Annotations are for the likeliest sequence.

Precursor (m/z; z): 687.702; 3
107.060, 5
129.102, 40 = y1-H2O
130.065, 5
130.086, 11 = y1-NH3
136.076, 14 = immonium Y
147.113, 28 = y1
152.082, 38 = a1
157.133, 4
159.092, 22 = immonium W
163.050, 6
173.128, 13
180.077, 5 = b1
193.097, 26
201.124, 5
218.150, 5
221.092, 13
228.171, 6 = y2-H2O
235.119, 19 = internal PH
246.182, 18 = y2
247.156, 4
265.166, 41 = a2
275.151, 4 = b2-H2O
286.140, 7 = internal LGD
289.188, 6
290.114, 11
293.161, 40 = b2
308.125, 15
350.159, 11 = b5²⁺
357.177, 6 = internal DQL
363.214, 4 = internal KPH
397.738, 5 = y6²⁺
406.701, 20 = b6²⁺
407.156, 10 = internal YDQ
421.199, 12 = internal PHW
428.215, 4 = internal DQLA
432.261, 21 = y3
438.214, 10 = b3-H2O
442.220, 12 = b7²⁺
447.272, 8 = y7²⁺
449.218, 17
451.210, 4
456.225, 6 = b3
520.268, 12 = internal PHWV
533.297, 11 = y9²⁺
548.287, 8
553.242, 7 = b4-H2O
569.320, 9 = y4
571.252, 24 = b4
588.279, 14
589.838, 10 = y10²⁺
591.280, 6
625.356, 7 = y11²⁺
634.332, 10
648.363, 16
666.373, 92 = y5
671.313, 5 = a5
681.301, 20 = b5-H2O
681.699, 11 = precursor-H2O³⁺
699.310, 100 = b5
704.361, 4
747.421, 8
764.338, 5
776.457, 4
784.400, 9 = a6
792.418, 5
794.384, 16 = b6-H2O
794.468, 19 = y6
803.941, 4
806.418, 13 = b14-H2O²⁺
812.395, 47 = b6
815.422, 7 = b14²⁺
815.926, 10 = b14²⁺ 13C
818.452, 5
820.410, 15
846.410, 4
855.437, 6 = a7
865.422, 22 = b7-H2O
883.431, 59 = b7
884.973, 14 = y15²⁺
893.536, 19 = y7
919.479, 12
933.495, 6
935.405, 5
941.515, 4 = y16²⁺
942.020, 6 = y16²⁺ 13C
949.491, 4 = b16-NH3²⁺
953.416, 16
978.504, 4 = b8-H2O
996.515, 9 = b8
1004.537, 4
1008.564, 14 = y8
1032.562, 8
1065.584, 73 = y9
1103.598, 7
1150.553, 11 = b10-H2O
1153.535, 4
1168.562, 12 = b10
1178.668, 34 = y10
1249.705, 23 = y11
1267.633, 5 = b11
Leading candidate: [+42.0106]-HIYDQLALGDVKPHWVK, fair

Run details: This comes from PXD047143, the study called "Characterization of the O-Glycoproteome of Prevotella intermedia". Source organism: Prevotella intermedia ATCC 25611 = DSM 20706. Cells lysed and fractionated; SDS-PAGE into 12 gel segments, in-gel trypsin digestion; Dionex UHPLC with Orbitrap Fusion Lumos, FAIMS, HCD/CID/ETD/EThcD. Sample details: strain: ATCC 25611. The proteins were cleaved with trypsin. Spectra were acquired on Orbitrap Fusion Lumos.